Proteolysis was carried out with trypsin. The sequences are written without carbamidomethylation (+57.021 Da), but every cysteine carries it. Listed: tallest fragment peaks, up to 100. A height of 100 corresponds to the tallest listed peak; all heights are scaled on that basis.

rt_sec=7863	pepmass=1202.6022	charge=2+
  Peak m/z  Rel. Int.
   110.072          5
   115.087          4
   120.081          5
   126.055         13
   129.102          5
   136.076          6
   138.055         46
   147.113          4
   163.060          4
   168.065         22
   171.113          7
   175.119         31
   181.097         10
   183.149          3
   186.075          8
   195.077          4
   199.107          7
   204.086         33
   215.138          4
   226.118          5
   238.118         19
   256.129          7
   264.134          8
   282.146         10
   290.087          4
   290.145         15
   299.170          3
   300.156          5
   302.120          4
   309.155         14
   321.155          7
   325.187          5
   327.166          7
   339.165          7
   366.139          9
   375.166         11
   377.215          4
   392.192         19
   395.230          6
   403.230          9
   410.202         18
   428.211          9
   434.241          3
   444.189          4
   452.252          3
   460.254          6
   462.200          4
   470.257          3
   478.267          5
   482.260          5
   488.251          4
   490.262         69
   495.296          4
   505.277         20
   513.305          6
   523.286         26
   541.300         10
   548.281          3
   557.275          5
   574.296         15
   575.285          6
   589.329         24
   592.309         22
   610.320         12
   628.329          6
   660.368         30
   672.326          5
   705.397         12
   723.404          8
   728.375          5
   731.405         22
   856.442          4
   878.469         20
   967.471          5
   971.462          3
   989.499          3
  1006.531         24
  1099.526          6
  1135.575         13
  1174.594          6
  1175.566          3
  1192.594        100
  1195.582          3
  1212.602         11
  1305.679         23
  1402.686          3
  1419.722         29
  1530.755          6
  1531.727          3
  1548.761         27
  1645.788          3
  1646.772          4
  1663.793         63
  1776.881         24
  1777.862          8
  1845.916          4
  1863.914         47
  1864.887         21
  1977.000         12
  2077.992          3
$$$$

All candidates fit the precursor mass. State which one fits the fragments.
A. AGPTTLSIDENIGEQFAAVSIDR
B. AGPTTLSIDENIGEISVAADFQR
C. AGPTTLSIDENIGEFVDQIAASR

The answer is A. Ion types: b and y; matched: 26 for A, 19 for B and 19 for C.

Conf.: 99%
Fragment ions: 175.119 y1, 290.145 y2, 403.230 y3, 490.262 y4, 589.329 y5, 660.368 y6, 731.405 y7, 878.469 y8, 1006.531 y9, 1135.575 y10, 1192.594 y11, 1305.679 y12, 1419.722 y13, 1548.761 y14, 1663.793 y15, 1776.881 y16, 1863.914 y17, 1977.000 y18, 226.118 b3, 327.166 b4, 428.211 b5, 541.300 b6, 628.329 b7, 856.442 b9, 1099.526 b11, 1212.602 b12, 989.499 y9-17, 1174.594 y11-18, 1175.566 y11-17, 1402.686 y13-17, 1530.755 y14-18, 1531.727 y14-17, 1645.788 y15-18, 1646.772 y15-17, 309.155 b4-18, 410.202 b5-18, 523.286 b6-18, 610.320 b7-18, 723.404 b8-18, 967.471 b10-18, 1195.582 b12-17, 299.170 a4, 513.305 a6, 171.113 internal-IG, 181.097 internal-PT-18, 199.107 internal-PT, 215.138 internal-TL, 238.118 internal-GPT-18, 256.129 internal-GPT, 282.146 internal-PTT-18, 300.156 internal-PTT, 462.200 internal-GEQF, 120.081 immonium F